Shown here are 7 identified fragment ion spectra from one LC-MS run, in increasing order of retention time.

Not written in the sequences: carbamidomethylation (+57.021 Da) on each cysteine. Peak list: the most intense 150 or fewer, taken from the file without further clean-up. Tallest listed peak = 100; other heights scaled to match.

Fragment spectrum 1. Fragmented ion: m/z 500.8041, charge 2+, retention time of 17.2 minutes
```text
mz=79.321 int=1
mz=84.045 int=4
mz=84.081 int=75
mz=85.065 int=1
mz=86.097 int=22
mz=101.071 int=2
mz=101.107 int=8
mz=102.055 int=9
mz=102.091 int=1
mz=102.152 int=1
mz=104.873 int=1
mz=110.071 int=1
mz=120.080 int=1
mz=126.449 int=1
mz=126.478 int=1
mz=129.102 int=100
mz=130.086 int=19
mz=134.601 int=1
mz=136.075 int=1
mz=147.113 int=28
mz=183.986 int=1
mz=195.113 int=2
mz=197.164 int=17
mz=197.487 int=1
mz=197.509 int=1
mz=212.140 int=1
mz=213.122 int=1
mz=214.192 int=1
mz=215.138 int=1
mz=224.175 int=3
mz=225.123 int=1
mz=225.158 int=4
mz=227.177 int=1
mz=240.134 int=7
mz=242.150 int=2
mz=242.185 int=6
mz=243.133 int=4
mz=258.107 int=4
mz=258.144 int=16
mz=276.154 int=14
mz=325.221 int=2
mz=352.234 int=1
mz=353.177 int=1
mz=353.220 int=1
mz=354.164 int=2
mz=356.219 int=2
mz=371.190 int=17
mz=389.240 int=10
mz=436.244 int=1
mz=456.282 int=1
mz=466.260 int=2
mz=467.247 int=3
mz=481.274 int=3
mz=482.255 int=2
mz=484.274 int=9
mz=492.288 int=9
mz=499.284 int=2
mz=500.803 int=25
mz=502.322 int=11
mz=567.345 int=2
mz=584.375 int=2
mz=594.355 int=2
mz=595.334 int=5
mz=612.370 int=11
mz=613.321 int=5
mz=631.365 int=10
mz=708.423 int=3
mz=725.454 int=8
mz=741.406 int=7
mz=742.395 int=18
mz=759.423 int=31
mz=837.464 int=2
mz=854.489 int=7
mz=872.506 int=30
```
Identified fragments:
84.045	immonium E-H2O
84.081	immonium K-NH3
86.097	immonium L/I
101.071	immonium Q
101.107	a1
102.055	immonium E
129.102	y1-H2O
130.086	y1-NH3
147.113	y1
214.192	a2
215.138	int. EL-CO
224.175	b2-H2O
225.123	int. EL-H2O
225.158	b2-NH3
227.177	int. LL
242.150	int. IQ
242.185	b2
243.133	int. EL
258.107	int. QE
258.144	y2-H2O
276.154	y2
352.234	b3-H2O
353.220	b3-NH3
356.219	int. ELL
371.190	int. IQE
389.240	y3
481.274	b4-H2O
482.255	b4-NH3
484.274	int. IQEL
492.288	precursor-NH3^2
500.803	precursor^2
584.375	a5
594.355	b5-H2O
612.370	b5
631.365	y5
708.423	b6-NH3
725.454	b6
741.406	y6-H2O
742.395	y6-NH3
759.423	y6
837.464	b7-NH3
854.489	b7
872.506	y7
Candidates:
1. KIQELLEK (99%)
Calculated mass: 999.5964 Da; Matched intensity: 87%

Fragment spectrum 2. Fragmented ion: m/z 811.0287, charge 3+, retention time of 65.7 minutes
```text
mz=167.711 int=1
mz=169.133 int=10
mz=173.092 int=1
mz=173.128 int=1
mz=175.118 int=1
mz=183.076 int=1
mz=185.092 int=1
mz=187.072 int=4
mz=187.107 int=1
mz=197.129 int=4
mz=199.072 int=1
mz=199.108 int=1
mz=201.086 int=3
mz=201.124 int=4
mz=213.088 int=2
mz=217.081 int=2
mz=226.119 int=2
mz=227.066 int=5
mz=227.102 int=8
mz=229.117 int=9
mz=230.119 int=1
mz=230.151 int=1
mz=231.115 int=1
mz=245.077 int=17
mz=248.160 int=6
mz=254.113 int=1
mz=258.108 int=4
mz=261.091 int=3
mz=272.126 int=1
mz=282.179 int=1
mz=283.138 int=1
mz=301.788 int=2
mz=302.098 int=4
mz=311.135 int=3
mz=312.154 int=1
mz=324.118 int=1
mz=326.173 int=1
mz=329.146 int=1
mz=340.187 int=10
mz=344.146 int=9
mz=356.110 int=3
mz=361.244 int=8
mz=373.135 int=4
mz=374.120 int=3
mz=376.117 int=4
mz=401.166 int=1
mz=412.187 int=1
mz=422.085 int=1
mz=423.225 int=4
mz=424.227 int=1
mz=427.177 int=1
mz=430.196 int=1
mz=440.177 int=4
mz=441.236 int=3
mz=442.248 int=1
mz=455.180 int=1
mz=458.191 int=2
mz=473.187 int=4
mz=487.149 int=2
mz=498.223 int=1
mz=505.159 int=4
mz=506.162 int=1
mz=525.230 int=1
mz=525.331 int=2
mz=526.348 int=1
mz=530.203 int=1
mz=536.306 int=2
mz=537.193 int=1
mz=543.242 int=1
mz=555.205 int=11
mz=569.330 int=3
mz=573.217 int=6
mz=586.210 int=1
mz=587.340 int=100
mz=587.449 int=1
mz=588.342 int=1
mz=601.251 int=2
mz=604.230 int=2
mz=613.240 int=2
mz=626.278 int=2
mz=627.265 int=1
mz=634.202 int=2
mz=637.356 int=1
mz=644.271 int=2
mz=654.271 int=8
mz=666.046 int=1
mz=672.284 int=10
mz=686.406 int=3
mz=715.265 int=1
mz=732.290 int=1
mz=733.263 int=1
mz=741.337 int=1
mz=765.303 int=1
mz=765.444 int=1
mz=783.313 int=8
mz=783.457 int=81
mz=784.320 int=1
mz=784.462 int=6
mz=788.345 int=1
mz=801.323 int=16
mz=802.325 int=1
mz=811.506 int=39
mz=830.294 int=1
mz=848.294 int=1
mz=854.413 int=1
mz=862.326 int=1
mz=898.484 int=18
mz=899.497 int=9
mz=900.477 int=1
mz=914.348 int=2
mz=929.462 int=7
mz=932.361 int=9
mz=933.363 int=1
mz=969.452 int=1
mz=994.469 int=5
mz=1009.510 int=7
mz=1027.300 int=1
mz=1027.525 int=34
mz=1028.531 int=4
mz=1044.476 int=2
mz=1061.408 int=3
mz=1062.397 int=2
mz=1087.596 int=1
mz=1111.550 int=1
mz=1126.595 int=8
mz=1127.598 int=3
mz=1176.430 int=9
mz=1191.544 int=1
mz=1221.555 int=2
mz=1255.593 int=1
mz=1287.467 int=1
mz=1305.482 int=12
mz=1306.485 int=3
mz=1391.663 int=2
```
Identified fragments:
169.133	int. PV-CO
173.092	a2
183.076	b2-H2O
185.092	int. DP-CO
187.072	int. GE
197.129	int. PV
199.108	int. PE-CO
201.086	b2
201.124	int. VE-CO
213.088	int. DP
217.081	int. ED-CO
227.066	int. ED-H2O
227.102	int. PE
229.117	int. VE
230.119	int. VE+i
230.151	y2-H2O
245.077	int. ED
248.160	y2
254.113	b3-H2O
258.108	int. AGE
261.091	int. EM
272.126	b3
302.098	int. GED
311.135	b4-H2O
312.154	int. DPV
326.173	int. VPE
329.146	b4
340.187	int. PEL
344.146	int. EDV
356.110	int. EDE-H2O
361.244	y3
373.135	int. AGED
374.120	int. EDE
376.117	int. MED
401.166	int. GEDV
423.225	int. PVPE
424.227	int. PVPE+i
440.177	b5-H2O
441.236	y8-NH3^2
458.191	b5
473.187	int. EDVE
505.159	int. EMED
506.162	int. EMED+i
536.306	int. PVPEL
555.205	b6-H2O
569.330	y5-H2O
573.217	b6
587.340	y5
588.342	y5+i
637.356	int. PVPELT
654.271	b7-H2O
672.284	b7
686.406	y6
765.444	y7-H2O
783.313	b8-H2O
783.457	y7
784.320	b8-H2O+i
784.462	y7+i
801.323	b8
802.325	b8+i
898.484	y8
914.348	b9-H2O
932.361	b9
933.363	b9+i
1009.510	y9-H2O
1027.525	y9
1028.531	y9+i
1061.408	b10
1126.595	y10
1127.598	y10+i
1176.430	b11
1287.467	b12-H2O
1305.482	b12
1306.485	b12+i
Candidates:
1. EAAGEDVEMEDEVEDPVPELTK (99%)
Calculated mass: 2430.0632 Da; Matched intensity: 81%

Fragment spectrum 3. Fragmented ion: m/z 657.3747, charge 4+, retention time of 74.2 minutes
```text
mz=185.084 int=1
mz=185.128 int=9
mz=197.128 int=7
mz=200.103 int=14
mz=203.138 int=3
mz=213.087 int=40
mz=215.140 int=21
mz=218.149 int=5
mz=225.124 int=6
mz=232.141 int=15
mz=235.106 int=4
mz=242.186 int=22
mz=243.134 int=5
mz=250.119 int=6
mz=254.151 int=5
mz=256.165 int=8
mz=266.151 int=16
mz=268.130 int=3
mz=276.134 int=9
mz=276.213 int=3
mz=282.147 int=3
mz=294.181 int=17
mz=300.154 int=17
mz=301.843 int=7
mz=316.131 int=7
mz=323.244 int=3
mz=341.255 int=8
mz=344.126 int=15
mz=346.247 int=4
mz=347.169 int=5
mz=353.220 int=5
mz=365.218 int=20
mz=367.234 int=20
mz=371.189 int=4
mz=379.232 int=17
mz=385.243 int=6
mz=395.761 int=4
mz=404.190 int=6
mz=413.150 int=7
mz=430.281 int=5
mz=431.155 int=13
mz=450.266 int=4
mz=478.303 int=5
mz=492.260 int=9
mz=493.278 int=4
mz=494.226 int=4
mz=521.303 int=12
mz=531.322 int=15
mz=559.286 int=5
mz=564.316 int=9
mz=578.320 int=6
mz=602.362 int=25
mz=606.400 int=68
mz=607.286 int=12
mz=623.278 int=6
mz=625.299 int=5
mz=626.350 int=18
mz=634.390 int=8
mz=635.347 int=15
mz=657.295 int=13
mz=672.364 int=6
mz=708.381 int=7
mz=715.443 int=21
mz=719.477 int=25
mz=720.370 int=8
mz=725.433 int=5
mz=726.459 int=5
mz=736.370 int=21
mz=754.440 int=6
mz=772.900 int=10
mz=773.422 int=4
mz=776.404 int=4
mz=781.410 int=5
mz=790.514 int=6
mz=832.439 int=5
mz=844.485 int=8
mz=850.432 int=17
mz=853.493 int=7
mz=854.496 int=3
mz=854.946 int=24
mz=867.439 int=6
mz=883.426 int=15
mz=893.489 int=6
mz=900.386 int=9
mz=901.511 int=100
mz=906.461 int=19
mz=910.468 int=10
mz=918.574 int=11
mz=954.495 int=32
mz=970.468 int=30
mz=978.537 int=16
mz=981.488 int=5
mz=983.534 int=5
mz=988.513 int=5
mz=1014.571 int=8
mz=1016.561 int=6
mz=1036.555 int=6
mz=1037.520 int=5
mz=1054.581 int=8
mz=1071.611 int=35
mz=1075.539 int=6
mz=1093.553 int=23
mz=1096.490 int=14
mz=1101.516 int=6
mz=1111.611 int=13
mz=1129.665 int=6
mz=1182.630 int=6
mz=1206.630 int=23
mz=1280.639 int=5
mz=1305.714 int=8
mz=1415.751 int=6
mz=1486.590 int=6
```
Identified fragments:
242.186	b2
256.165	int. AIA
266.151	int. PPA
294.181	y2
323.244	b3-H2O
341.255	b3
347.169	int. AQF
353.220	int. PAIA
365.218	y3
379.232	int. PPAI
395.761	b8^2
404.190	int. QFQ
493.278	y4
564.316	y5
606.400	b6
635.347	y6
708.381	y13-H2O^2
719.477	b7
772.900	y14-NH3^2
781.410	y14^2
790.514	b8
832.439	y8-H2O
850.432	y8
854.946	y15^2
910.468	y16-NH3^2
918.574	b9
954.495	y17^2
978.537	y9
1075.539	y10-H2O
1093.553	y10
1206.630	y11
1305.714	y12
1415.751	y13-H2O
Candidates:
1. LKVPPAIAQFQQVLDKNTAAQAFK (99%)
Calculated mass: 2625.4643 Da; Matched intensity: 36%

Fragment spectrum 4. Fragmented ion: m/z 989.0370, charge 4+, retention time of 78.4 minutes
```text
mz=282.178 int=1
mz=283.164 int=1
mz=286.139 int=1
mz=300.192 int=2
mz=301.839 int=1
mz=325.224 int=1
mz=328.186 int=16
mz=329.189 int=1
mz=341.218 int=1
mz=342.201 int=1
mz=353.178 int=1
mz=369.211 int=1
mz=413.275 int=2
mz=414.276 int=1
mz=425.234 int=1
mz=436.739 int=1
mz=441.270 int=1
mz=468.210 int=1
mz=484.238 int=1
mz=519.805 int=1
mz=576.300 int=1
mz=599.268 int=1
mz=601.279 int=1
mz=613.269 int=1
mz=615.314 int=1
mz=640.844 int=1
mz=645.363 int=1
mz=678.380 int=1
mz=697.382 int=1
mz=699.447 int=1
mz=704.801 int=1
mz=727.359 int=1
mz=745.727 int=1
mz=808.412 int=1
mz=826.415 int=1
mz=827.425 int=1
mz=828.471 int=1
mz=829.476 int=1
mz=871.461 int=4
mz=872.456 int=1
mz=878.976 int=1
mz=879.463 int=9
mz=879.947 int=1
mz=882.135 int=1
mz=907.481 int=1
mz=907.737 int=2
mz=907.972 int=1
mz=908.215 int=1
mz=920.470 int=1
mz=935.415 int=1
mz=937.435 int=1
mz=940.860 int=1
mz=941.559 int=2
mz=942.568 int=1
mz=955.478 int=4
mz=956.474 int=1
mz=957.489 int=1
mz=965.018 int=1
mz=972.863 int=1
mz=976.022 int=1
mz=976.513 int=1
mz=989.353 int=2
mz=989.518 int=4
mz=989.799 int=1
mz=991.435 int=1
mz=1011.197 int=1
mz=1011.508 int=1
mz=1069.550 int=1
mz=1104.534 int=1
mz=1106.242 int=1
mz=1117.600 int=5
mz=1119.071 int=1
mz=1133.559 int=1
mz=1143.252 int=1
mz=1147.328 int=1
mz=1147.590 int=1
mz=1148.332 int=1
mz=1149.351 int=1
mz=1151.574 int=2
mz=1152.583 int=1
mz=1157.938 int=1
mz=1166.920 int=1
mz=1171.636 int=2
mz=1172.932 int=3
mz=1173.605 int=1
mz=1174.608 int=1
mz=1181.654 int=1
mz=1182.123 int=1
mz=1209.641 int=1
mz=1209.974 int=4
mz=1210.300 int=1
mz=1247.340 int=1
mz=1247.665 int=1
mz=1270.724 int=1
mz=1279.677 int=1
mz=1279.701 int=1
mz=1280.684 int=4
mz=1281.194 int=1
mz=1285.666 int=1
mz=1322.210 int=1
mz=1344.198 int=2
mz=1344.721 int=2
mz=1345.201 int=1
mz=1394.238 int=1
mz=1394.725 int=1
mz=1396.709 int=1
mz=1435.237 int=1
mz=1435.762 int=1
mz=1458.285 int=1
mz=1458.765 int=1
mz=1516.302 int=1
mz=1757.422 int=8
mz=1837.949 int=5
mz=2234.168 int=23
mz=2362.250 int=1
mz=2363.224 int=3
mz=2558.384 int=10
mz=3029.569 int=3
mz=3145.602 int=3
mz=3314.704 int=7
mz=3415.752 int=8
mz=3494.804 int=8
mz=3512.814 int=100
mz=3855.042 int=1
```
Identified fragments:
286.139	int. GLD
300.192	a3
325.224	int. PVK
328.186	b3
329.189	b3+i
342.201	int. DIL
369.211	int. LPTG
413.275	a4
414.276	a4+i
441.270	b4
484.238	int. PTGLD
599.268	int. PTGLDD
645.363	y6
678.380	b7-H2O
871.461	y8
872.456	y8+i
976.022	y17^2
1117.600	y19^2
1147.590	y10
1171.636	y31^3
1181.654	y20^2
1279.701	y22^2
1344.198	y23^2
1837.949	y16
2234.168	y19
2362.250	y20
2558.384	y22
3029.569	y26
3314.704	y29
3415.752	y30
3494.804	y31-H2O
3512.814	y31
Candidates:
1. VDILPTGLDDKVEPVKPWLPRPPNEYIPEAQASLR (90%)
Calculated mass: 3952.1098 Da; Matched intensity: 69%

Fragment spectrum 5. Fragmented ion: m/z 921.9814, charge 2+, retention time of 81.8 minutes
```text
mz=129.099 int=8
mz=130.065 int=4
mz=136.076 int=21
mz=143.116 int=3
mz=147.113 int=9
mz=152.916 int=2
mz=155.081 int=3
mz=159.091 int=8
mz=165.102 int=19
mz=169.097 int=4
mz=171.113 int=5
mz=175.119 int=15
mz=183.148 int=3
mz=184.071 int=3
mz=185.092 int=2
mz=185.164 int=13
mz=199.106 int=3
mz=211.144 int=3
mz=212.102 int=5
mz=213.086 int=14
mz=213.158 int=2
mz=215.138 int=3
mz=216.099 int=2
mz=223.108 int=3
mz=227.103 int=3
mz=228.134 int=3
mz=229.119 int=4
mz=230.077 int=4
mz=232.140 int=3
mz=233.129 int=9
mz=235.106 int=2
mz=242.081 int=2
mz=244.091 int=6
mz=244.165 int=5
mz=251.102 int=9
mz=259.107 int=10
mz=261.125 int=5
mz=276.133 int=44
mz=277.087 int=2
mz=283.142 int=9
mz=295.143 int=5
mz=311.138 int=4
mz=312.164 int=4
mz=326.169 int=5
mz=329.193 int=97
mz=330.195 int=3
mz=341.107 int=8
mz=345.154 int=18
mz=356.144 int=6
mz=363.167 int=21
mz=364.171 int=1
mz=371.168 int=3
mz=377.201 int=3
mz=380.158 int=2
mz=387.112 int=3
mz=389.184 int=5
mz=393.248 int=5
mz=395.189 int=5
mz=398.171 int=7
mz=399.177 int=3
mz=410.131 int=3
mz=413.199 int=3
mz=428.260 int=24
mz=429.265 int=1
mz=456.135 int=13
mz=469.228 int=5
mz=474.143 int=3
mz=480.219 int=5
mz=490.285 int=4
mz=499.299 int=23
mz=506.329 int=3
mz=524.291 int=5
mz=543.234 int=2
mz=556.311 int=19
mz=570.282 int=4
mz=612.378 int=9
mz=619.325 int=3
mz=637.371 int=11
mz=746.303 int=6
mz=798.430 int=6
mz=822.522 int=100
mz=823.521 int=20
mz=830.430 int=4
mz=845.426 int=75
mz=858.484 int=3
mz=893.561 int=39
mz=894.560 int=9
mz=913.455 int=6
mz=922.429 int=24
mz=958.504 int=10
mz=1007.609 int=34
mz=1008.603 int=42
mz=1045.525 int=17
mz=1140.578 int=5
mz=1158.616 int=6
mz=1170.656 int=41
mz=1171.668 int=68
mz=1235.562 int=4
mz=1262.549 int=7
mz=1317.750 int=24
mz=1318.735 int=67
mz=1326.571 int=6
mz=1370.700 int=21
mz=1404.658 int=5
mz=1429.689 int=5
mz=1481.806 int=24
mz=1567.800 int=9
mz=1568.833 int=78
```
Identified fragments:
136.076	immonium Y
143.116	int. AV-CO
155.081	int. PG
169.097	int. AP
171.113	int. AV
175.119	y1
183.148	int. PL-CO
211.144	int. PL
216.099	int. QS
223.108	int. SY-CO
232.140	y2
251.102	int. SY
259.107	b2-NH3
276.133	b2
283.142	int. NAP
311.138	int. YF
312.164	y3-NH3
329.193	y3
330.195	y3+i
345.154	b3-H2O
363.167	b3
364.171	b3+i
380.158	int. SYF-H2O
398.171	int. SYF
399.177	int. SYF+i
428.260	y4
429.265	y4+i
499.299	y5
612.378	y6
822.522	y8
823.521	y8+i
893.561	y9
894.560	y9+i
913.455	precursor-NH3^2
1007.609	y10
1170.656	y11
1317.750	y12
1567.800	y14
Candidates:
1. FQSYFYNAPLLAVPGR (99%)
Calculated mass: 1841.9465 Da; Matched intensity: 46%

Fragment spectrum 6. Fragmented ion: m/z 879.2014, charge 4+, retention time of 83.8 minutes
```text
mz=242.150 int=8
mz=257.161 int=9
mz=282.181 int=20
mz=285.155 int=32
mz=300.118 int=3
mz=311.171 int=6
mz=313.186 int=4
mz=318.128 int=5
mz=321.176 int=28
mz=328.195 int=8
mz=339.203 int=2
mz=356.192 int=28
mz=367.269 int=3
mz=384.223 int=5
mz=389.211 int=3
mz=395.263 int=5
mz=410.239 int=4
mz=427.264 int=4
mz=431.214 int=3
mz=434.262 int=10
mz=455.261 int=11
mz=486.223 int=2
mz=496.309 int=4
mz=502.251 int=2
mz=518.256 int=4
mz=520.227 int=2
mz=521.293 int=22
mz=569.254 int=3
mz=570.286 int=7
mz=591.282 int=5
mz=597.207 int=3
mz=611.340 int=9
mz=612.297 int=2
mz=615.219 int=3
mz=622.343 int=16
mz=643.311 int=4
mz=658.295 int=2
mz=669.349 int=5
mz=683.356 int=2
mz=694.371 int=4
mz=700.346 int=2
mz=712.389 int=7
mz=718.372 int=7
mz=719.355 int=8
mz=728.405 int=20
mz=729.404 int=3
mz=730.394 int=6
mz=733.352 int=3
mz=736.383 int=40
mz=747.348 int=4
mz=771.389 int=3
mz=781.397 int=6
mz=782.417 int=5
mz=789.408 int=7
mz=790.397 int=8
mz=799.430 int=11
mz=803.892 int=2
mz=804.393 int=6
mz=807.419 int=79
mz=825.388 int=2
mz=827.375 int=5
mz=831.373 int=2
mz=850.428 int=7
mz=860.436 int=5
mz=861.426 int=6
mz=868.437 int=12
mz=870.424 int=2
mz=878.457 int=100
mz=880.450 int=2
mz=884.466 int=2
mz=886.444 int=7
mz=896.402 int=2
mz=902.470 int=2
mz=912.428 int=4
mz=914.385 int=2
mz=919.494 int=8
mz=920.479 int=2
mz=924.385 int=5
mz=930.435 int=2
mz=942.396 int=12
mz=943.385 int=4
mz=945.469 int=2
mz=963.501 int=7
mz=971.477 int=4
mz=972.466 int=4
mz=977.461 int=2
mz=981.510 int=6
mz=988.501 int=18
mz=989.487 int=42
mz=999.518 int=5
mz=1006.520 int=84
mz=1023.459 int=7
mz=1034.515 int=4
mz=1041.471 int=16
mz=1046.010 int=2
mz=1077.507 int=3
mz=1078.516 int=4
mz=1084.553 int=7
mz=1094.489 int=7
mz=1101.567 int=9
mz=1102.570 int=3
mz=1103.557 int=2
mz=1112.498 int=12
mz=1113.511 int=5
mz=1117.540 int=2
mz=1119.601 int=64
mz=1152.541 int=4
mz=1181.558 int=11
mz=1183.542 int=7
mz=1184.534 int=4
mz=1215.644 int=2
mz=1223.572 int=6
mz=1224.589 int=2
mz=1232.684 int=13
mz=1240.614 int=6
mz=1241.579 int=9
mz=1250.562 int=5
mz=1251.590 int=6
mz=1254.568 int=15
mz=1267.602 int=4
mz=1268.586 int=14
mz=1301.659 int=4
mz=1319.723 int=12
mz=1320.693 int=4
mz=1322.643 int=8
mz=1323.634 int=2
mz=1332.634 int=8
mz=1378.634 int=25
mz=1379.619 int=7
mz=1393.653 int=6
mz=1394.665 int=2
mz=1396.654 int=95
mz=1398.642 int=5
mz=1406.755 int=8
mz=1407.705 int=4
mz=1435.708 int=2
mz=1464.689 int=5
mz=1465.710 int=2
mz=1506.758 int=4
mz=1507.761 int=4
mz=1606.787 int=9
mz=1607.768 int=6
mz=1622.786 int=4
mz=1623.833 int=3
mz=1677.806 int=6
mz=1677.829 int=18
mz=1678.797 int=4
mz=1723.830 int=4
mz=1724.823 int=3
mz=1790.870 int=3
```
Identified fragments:
242.150	int. LQ
257.161	a4
282.181	int. PIA
285.155	b4
300.118	int. TDT-H2O
313.186	int. LQA
318.128	int. TDT
321.176	y3
328.195	a5
339.203	int. QPI
356.192	b5
384.223	int. LQAA
395.263	int. PIAL
410.239	int. QPIA
427.264	a6
431.214	y9-NH3^2
434.262	y4
455.261	b6
496.309	int. PIALT
521.293	y5
570.286	b7
591.282	b12^2
611.340	int. PIALTD
622.343	y6
669.349	b8
718.372	y7-H2O
719.355	y7-NH3
736.383	y7
747.348	b15^2
789.408	y8-H2O
790.397	y8-NH3
803.892	b16^2
807.419	y8
860.436	y9-H2O
861.426	y9-NH3
919.494	b10
988.501	y10-H2O
989.487	y10-NH3
1006.520	y10
1034.515	b11
1046.010	b21-NH3^2
1119.601	y11
1181.558	b12
1215.644	y12-NH3
1232.684	y12
1240.614	y24^2
1250.562	b13-H2O
1268.586	b13
1319.723	y13
1378.634	b14-H2O
1379.619	b14-NH3
1396.654	b14
1406.755	y14
1606.787	b16
1677.829	b17
Candidates:
1. AAAAAVDVLHDM[Oxidation]SQPIALTDTSSLLQAANTSLSSK (99%)
Calculated mass: 3512.7668 Da; Matched intensity: 61%

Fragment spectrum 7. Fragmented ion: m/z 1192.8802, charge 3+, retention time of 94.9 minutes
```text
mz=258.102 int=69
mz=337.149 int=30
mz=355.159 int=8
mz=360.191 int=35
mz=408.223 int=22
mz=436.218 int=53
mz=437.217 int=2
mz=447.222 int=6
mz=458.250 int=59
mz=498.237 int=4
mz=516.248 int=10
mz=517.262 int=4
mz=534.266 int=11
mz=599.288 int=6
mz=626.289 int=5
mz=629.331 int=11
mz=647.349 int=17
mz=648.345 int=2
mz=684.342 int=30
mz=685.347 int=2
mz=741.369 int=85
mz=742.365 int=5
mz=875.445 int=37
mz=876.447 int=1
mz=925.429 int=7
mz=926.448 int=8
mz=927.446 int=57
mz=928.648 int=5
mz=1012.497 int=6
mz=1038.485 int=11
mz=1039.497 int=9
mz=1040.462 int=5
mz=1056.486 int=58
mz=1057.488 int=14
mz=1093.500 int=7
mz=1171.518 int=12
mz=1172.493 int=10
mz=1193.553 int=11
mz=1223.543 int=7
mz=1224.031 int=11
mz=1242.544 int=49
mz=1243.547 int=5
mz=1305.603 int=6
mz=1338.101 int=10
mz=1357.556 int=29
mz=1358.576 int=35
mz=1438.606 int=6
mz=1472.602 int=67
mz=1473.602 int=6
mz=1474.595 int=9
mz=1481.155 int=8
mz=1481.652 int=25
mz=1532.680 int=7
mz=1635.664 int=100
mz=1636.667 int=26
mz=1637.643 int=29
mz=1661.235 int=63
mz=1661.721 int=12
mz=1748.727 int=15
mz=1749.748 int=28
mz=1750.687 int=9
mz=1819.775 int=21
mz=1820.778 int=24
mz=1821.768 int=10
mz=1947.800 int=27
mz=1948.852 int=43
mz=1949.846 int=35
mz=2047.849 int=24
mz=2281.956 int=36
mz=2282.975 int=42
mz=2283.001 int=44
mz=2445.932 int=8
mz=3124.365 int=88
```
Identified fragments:
337.149	b3-H2O
355.159	b3
360.191	int. PVY
436.218	b4-H2O
437.217	b4-H2O+i
447.222	int. PVYS
458.250	y3
534.266	int. PHVEA
599.288	b5-H2O
647.349	int. PHVEAI
684.342	y5
685.347	y5+i
741.369	y6
927.446	y7
1038.485	y8-H2O
1056.486	y8
1057.488	y8+i
1171.518	y9
1242.544	y10
1243.547	y10+i
1357.556	y11
1438.606	b25-NH3^2
1472.602	y12
1473.602	y12+i
1474.595	y12+2i
1635.664	y13
1636.667	y13+i
1748.727	y14
1819.775	y15
1820.778	y15+i
1821.768	y15+2i
1948.852	y16
1949.846	y16+i
Candidates:
1. EQPVYSSLLDYPHVEAIYDDADEWGPEPWR (90%)
Calculated mass: 3575.6157 Da; Matched intensity: 55%

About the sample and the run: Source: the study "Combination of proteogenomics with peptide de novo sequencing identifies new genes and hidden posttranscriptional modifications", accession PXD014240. Species of origin: Sordaria macrospora. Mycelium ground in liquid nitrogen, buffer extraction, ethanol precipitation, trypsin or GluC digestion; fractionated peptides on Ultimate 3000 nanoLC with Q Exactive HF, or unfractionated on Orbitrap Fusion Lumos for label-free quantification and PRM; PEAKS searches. Conditions of this sample: strain: R19027 (wild type); genotype: wild type; genome: PRJNA391581; material: mycelium; time: 7 days; medium: BMM liquid medium; method: trypsin digestion, pH 8. The proteins were cleaved with trypsin.